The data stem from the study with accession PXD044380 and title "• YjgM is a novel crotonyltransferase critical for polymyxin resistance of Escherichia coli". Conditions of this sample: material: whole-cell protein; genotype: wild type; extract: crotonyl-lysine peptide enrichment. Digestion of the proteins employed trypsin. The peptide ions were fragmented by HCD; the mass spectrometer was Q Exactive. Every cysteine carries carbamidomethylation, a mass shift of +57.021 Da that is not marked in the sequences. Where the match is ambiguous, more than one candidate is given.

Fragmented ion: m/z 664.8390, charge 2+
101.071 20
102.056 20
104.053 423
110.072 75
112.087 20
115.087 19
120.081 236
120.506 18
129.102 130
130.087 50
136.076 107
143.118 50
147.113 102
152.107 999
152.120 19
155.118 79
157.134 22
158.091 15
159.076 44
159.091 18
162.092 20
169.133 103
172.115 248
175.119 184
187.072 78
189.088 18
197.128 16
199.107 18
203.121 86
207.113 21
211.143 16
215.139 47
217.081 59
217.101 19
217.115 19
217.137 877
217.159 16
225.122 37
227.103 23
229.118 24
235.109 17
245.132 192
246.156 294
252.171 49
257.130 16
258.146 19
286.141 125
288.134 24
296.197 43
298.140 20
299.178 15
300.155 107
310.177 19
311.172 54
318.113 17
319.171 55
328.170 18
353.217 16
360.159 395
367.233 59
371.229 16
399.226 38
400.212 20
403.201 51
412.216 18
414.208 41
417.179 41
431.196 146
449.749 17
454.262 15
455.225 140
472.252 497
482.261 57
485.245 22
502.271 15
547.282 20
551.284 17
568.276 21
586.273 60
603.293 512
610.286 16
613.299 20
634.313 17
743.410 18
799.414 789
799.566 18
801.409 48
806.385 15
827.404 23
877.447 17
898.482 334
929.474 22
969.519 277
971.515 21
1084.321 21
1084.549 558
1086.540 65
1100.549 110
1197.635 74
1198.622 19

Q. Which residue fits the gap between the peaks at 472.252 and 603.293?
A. With a residue mass of 131.040, methionine (M) matches the gap of 131.041.

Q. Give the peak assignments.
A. 175.12 -> y1, 246.16 -> y2, 472.25 -> y4, 603.29 -> y5, 799.41 -> y6, 400.21 -> y6^2, 898.48 -> y7, 449.75 -> y7^2, 969.52 -> y8, 1084.55 -> y9, 1197.64 -> y10, 245.13 -> b2, 360.16 -> b3, 431.20 -> b4, 158.09 -> y1-17, 455.23 -> y4-17, 217.14 -> a2, 403.20 -> a4, 159.08 -> DA-28 internal, 187.07 -> DA internal, 199.11 -> PE-28 internal, 227.10 -> PE internal, 229.12 -> LD internal, 286.14 -> DAV internal, 296.20 -> VK[Crotonyl] internal, 298.14 -> PEA internal, 300.16 -> LDA internal, 328.17 -> K[Crotonyl]M internal, 367.23 -> AVK[Crotonyl] internal, 399.23 -> LDAV internal, 482.26 -> DAVK[Crotonyl] internal, 102.06 -> imm. E, 104.05 -> imm. M, 112.09 -> imm. R-17

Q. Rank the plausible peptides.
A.
1) MLDAVK[Crotonyl]MPEAR - near certain

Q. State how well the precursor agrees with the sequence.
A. The computed m/z is 664.8387; the error is therefore +0.5 ppm.

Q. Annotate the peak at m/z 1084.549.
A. Identity of m/z 1084.549: y9 - the last 9 residues (DAVKMPEAR), charge 1+.

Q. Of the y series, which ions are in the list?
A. y1, y2, y4, y5, y6, y7, y8, y9 and y10.

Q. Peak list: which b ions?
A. b2, b3 and b4.